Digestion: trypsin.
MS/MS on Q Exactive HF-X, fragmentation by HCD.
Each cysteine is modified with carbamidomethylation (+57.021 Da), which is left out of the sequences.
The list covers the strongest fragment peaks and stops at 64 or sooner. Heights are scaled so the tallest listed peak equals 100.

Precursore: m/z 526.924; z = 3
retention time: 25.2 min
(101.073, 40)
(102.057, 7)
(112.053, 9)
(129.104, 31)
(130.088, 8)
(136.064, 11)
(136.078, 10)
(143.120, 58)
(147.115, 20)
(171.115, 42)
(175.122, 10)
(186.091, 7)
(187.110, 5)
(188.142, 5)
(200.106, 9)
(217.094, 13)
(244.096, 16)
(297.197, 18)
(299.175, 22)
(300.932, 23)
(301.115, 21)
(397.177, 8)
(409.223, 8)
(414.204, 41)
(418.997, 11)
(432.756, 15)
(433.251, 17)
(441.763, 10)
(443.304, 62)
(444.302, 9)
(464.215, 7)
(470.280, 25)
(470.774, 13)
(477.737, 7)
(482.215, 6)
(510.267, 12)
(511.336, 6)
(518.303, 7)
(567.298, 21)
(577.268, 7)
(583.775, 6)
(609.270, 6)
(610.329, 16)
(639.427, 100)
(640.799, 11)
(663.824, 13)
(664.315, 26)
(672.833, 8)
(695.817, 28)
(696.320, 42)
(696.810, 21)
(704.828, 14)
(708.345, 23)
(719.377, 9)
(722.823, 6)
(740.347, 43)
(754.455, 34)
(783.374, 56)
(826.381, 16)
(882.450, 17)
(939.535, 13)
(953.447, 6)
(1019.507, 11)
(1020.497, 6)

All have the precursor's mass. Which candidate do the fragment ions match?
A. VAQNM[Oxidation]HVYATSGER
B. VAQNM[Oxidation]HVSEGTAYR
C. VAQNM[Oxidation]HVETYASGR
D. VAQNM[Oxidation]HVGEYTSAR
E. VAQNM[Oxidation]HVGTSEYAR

B, VAQNM[Oxidation]HVSEGTAYR.

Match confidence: secure
Assigned peaks:
- Imm-Q, 101.073
- Imm-E, 102.057
- Imm-Y, 136.078
- a2, 143.120
- b2, 171.115
- y1, 175.122
- b3, 299.175
- y3, 409.223
- y4, 510.267
- y5, 567.298
- b11-NH3 2+, 577.268
- y10 2+, 583.775
- y11 2+, 640.799
- y12-H2O 2+, 695.817
- y12-NH3 2+, 696.320
- y12 2+, 704.828
- y13-CH4SO 2+, 708.345
- y13 2+, 740.347
- y7, 783.374
- y8, 882.450
- y9, 1019.507